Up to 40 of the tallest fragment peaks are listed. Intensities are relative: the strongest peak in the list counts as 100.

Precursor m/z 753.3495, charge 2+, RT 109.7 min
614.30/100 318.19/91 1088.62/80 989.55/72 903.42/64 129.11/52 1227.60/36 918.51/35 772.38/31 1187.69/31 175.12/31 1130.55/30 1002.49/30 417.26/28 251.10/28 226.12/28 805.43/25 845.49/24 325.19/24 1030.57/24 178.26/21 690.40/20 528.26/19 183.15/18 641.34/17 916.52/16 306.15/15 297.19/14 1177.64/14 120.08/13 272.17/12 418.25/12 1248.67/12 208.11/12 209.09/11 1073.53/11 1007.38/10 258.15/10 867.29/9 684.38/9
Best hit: DYPGAVMMITHDR, probability 99%
PTMs: none
Precursor mass error: +2.8 ppm
Explained intensity: 39%
Bonds covered: 9 of 12
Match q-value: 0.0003
From protein: Energy-dependent translational throttle protein EttA (ettA, Q2K695)
Location: 201-213
Taxon: Rhizobium etli
Neutral mass: 1504.684 Da
Marked peaks:
* 175.12 = y1
* 528.26 = y4
* 641.34 = y5
* 772.38 = y6
* 903.42 = y7
* 1002.49 = y8
* 1073.53 = y9
* 1130.55 = y10
* 1227.60 = y11
* 614.30 = y11²⁺
* 251.10 = a2
* 226.12 = int PGA
* 325.19 = int PGAV

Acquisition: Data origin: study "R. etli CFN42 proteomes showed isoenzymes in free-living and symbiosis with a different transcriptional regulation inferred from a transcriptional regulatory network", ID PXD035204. Sample from Rhizobium etli CFN 42. Sample conditions: strain: CFN42; material: bacteroids from root nodules; setting: symbiosis with Phaseolus vulgaris; time: 18 days post-inoculation. Proteolysis was carried out with trypsin. Acquisition: HCD on LTQ.